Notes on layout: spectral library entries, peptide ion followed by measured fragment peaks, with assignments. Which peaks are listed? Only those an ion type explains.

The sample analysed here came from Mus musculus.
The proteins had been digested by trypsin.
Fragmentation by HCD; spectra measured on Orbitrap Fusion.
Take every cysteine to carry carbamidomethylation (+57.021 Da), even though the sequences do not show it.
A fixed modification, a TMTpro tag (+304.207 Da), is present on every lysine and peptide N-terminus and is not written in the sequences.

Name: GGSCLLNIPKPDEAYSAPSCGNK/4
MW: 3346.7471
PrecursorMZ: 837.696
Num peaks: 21
228.134 16 LN internal
305.216 22 whole tag
451.322 63 y1
483.755 88 y6++
530.364 38 PK internal
565.364 18 y2
622.387 42 y3
666.322 58 b4
742.443 18 PKPD internal
779.406 100 b5
782.417 20 y4
824.989 27 b10++
825.491 31 b10++ iso1
869.453 23 y5
892.489 32 b6
966.503 91 y6
1006.534 69 b7
1037.536 16 y7
1115.081 23 y15++
1115.580 35 y15++ iso1
1119.618 35 b8
Estimated confidence: confident